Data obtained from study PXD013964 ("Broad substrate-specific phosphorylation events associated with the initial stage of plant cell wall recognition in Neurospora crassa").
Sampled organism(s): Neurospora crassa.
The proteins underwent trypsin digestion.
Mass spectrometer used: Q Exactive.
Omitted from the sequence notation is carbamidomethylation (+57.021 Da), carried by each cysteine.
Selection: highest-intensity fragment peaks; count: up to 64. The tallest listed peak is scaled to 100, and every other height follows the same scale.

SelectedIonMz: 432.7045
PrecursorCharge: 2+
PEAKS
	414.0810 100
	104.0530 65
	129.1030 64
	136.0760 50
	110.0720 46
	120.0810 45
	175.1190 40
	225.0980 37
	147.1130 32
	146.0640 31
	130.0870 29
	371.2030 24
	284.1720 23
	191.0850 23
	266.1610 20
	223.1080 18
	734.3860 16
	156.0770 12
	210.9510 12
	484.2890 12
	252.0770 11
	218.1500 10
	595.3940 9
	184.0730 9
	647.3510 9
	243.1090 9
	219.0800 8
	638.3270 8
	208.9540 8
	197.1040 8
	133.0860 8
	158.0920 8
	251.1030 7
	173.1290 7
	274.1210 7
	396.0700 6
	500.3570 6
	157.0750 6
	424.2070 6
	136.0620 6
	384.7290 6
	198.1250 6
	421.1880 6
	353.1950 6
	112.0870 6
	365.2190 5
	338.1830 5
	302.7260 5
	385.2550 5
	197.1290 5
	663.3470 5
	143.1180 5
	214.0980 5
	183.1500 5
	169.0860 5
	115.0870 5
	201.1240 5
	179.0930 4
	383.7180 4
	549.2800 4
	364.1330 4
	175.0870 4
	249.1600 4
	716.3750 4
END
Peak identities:
- 120.0810: imm F
- 129.1030: y1-H2O
- 130.0870: y1-NH3
- 147.1130: y1
- 198.1250: b2-H3PO4
- 201.1240: y2-NH3
- 218.1500: y2
- 365.2190: y3
- 383.7180: parent-H3PO4(2+)
- 549.2800: b5-H3PO4
- 638.3270: y6-H3PO4
Leading candidate: KS[+79.9663]GFFAK
Confidence: high, 99%
Formula: C38H58N9O12P; Bonds covered: 3 of 6; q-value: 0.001; Protein: Uncharacterized protein (NCU01781, Q1K5P8); Residues: 522-528; Organism: Neurospora crassa; Order not fixed by the main ion series: K1-F4